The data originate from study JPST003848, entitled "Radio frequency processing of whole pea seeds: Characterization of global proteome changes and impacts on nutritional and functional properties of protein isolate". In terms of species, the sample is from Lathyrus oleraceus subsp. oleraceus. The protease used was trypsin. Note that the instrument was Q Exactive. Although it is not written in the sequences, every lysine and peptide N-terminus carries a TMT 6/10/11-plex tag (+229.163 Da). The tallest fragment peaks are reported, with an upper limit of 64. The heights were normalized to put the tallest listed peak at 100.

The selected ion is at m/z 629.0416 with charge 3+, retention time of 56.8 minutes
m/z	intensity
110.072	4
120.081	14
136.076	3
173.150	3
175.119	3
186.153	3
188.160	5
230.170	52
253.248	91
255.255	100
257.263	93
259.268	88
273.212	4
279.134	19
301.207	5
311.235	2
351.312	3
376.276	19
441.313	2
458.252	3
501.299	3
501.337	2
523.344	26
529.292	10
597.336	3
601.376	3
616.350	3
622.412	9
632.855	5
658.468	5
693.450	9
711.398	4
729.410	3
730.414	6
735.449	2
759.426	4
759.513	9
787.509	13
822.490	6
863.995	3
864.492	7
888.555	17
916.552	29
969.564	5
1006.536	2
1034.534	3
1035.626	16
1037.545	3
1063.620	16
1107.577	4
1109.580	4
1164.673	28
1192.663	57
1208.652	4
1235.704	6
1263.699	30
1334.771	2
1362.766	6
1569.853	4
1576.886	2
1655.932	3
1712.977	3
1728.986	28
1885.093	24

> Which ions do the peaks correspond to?
y_1 +K: 376.276
y_2 +F: 523.344
y_3 +V: 622.412
y_4 +A: 693.450
y_5 +E: 822.490
y_6 +F: 969.564
b_1 +A: 301.207
b_2 +K: 658.468
b_3 +E: 787.509
b_4 +E: 916.552
b_5 +F: 1063.620
b_6 +E: 1192.663
b_7 +A: 1263.699
b_8 +V: 1362.766
a_1: 273.212
a_3: 759.513
a_4: 888.555
a_5: 1035.626
a_6: 1164.673
a_7: 1235.704
a_8: 1334.771
parent: 1885.093
internal-KEE: 616.350
imm. F: 120.081
cleaved tag: 230.170

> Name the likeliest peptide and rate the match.
AKEEFEAVFK
Confidence in the match: 0.99
Other contenders: none

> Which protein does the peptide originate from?
Uncharacterized protein (KIW84_045845, A0A9D4XJL4, Pisum sativum), residues 26 to 35.